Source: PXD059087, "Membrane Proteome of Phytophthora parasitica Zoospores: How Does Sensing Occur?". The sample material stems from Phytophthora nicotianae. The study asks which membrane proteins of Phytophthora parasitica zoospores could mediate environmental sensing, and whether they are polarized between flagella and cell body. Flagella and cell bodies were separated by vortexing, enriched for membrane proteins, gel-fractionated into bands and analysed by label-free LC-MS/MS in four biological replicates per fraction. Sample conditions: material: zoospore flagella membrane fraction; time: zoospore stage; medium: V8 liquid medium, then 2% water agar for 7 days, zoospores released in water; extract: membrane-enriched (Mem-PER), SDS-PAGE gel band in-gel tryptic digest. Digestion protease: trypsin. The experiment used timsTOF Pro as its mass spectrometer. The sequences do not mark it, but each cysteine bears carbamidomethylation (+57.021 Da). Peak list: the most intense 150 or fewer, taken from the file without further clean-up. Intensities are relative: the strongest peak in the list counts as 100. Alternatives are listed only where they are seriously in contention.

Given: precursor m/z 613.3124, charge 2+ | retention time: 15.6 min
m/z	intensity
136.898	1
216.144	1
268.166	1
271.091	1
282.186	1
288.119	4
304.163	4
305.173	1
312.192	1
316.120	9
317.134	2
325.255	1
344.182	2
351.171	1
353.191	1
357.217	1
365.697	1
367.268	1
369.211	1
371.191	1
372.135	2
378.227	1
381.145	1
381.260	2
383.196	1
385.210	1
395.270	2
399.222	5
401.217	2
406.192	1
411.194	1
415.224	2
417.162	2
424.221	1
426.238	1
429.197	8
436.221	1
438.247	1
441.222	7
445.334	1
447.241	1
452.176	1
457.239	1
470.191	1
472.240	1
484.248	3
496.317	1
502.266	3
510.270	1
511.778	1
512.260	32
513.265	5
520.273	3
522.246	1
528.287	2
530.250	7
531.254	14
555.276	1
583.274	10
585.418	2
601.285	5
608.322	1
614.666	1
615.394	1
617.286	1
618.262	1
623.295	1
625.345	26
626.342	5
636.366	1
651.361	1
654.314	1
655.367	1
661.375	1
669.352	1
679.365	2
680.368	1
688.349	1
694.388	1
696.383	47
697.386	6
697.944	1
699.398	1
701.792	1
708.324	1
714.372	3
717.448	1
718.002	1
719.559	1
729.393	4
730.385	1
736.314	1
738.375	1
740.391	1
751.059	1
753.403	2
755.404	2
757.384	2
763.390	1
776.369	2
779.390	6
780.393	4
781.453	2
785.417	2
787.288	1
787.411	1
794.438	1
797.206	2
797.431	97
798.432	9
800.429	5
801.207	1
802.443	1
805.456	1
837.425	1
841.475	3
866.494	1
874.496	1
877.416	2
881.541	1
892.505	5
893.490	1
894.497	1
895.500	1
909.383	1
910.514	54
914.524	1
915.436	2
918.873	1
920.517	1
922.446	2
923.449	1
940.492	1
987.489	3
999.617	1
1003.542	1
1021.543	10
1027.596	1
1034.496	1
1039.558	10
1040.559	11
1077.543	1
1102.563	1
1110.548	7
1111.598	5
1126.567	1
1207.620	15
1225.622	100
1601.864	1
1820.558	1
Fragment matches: 1225.622 (precursor), 797.431 (y7), 910.514 (y8), 696.383 (y6), 512.260 (y4), 625.345 (y5), 1040.559 (y9 isotope), 583.274 (b6-H2O), 1039.558 (y9), 1021.543 (y9-H2O), 798.432 (y7 isotope), 429.197 (b4), 530.250 (b5), 441.222 (y3), 697.386 (y6 isotope), 513.265 (y4 isotope), 601.285 (b6), 892.505 (y8-H2O), 399.222 (y7++), 304.163 (y2), 288.119 (a3), 714.372 (b7), 415.224 (internal AELT), 344.182 (internal ELT), 357.217 (internal TAIA), 608.322 (y5-NH3), 411.194 (b4-H2O), 893.490 (y8-NH3)
Best match: DAELTAIAHER
Estimated confidence: 0.99
Mods: none | Molecular formula: C51H84N16O19 | Matched intensity: 70% | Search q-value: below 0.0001 | Observed mass: 1224.610 Da | Stretches of unproven order: D1-A2, E10-R11
Probably co-isolated: TPLLAPGQGAATK [z=2] - 312.192 (b3), 496.317 (b5), 729.393 (y8), 800.429 (y9)